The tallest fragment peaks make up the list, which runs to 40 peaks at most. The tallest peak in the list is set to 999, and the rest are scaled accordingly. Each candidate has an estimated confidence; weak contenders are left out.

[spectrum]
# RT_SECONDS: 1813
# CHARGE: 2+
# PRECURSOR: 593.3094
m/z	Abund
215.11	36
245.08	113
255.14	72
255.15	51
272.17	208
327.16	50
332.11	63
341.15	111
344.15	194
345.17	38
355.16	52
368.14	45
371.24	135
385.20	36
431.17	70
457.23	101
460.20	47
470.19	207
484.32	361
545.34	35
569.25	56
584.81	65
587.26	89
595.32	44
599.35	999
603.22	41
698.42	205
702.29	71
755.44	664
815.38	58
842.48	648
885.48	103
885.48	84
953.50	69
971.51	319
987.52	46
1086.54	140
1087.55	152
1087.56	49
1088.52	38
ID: VDESGVDIVPR, very strong, 99%
PTMs: none
Elemental formula: C50H84N14O19
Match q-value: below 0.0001
Precursor neutral mass: 1184.604 Da
Order taken from the database: P10-R11
Peak annotations: 215.11 b2; 245.08 int. DE; 255.15 y2-NH3; 272.17 y2; 332.11 int. DES; 344.15 b3; 371.24 y3; 431.17 b4; 470.19 b5-H2O; 484.32 y4; 569.25 b6-H2O; 587.26 b6; 599.35 y5; 698.42 y6; 702.29 b7; 755.44 y7; 815.38 b8; 842.48 y8; 953.50 y9-H2O; 971.51 y9; 1086.54 y10; 1087.55 y10 iso1

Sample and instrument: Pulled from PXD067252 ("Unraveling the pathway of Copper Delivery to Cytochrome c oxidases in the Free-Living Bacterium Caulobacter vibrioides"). In terms of species, the sample is from Caulobacter vibrioides NA1000. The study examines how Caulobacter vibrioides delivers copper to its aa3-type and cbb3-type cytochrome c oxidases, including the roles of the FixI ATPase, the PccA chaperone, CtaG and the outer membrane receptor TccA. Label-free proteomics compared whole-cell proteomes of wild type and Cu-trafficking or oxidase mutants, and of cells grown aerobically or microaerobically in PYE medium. Experimental condition: strain: NA1000; material: whole cells. Proteins were proteolysed with trypsin. The mass spectrometer was timsTOF Pro.